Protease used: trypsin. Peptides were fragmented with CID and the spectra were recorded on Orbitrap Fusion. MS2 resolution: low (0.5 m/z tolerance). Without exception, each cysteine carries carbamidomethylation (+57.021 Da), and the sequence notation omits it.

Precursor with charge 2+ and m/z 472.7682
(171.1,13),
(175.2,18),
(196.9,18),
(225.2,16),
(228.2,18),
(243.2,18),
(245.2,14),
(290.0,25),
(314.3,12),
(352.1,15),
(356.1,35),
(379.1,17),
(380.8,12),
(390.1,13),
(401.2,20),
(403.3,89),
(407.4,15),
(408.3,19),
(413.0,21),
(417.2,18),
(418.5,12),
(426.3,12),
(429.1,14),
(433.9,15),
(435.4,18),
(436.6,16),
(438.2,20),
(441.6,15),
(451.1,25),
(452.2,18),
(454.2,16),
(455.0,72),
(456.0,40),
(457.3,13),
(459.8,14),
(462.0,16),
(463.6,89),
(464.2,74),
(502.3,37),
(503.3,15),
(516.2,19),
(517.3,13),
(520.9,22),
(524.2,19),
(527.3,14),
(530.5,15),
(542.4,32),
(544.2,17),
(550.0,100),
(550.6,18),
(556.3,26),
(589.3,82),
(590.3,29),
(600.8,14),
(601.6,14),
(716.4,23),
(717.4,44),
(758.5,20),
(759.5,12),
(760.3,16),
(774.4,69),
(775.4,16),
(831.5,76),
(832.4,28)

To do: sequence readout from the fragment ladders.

Precursor record: m/z 472.7682 | charge 2+ | neutral mass 943.522 Da.

We read the y series from the C-terminus, starting from water plus a proton (19.018):
y1 175.2: +156.2 = R
y2 290.0: +114.8 = D
y3 403.3: +113.3 = L/I
y4 502.3: +99.0 = V
y5 589.3: +87.0 = S
y6 717.4: +128.1 = K/Q
y7 774.4: +57.0 = G
y8 831.5: +57.1 = G
End of the y ladder to MH+: 113.0 = L/I

The b ladder begins at 1.007 (a proton) and is read from the N-terminus:
b2 171.1: +170.1 = tentatively A + V, or G + L/I, order unknown
b3 228.2: +57.1 = G
b4 356.1: +127.9 = K/Q
b? 542.4: +186.3 = tentatively W, or A + D, or E + G, or S + V, order unknown
Difference between MH+ less water and the last b ion: 384.1 = a gap, left open

The peptide in the match is IGGQSVIDR, at 943.509 Da by calculation. The mass differences alone cannot distinguish L from I or K from Q.

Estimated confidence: 0.99
Labelled peaks:
  171.1 b2
  175.2 y1
  228.2 b3
  290.0 y2
  356.1 b4
  403.3 y3
  463.6 precursor-H2O++
  502.3 y4
  503.3 y4 iso1
  542.4 b6
  589.3 y5
  590.3 y5 iso1
  717.4 y6
  774.4 y7
  775.4 y7 iso1
  831.5 y8
  832.4 y8 iso1